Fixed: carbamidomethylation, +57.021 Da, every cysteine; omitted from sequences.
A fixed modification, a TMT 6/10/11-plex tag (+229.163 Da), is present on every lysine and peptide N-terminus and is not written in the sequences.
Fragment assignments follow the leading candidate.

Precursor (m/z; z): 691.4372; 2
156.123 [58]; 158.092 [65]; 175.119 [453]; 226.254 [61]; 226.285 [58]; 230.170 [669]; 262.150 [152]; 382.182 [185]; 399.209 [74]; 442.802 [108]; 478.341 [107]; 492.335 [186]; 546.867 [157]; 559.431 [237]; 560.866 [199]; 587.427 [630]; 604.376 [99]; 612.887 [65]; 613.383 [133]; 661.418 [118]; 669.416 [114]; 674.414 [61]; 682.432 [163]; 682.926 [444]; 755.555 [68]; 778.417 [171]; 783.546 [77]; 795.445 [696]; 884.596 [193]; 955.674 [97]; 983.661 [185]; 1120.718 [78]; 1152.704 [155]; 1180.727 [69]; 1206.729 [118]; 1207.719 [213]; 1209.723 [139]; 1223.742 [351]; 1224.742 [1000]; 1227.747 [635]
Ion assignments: 158.09 is y1-17 | 175.12 is y1 | 230.17 is tag ion | 262.15 is y2 | 382.18 is y3-17 | 399.21 is y3 | 442.80 is b4^2 | 492.34 is b5^2 | 559.43 is a1 | 560.87 is b6^2 | 587.43 is b1 | 604.38 is b7^2 | 682.43 is parent-18^2 | 682.93 is parent-17^2 | 755.56 is a3 | 778.42 is y7-17 | 783.55 is b3 | 795.45 is y7 | 884.60 is b4 | 955.67 is a5 | 983.66 is b5 | 1120.72 is b6
Proposed peptide: KPVTVHSR
Est. probability: 0.99
Elemental formula: C56[13C]8H110N16[15N]2O15 | Matched intensity: 59% | Bond coverage: 6 of 7 | Protein: Large ribosomal subunit protein eL19 (RPL19, P84098) | Protein positions: 53-60

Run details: The sample comes from Homo sapiens. Sample details: strain: SaOS-2; material: osteosarcoma cells; tmt mix: MST4 overexpression and empty vector control, three replicates each. Digestion of the proteins employed trypsin. The instrument in this experiment was Orbitrap Fusion; ions were fragmented by HCD.